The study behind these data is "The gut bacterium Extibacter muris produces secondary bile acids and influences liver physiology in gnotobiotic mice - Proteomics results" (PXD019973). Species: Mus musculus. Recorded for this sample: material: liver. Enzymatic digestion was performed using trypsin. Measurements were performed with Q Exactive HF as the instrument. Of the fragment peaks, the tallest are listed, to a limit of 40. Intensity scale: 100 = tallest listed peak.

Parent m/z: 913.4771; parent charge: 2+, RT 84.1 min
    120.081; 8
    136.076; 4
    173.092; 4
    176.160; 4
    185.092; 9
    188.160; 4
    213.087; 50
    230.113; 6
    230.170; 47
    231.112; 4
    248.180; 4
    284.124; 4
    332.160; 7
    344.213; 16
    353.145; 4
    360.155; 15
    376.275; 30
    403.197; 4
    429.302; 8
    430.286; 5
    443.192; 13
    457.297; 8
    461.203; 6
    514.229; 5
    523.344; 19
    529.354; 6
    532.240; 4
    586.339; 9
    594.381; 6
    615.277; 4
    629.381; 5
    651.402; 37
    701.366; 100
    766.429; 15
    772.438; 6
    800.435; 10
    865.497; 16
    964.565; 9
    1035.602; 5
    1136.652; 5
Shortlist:
* SAPDFTATAVVDGAFK[+229.1629] (confident)
Modifications: a TMT 6/10/11-plex tag on K16
Mass error: -3.5 ppm
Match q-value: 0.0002
Source protein: Peroxiredoxin-2 (Prdx2, Q61171)
Residues: 11-26
Organism: Mus musculus
Peak annotations: 376.275 = y1, 523.344 = y2, 594.381 = y3, 651.402 = y4, 766.429 = y5, 865.497 = y6, 964.565 = y7, 1035.602 = y8, 1136.652 = y9, 353.145 = b4-H2O, 284.124 = int(APD), 360.155 = int(PDF), 461.203 = int(PDFT), 532.240 = int(PDFTA), 120.081 = immonium F, 230.170 = intact tag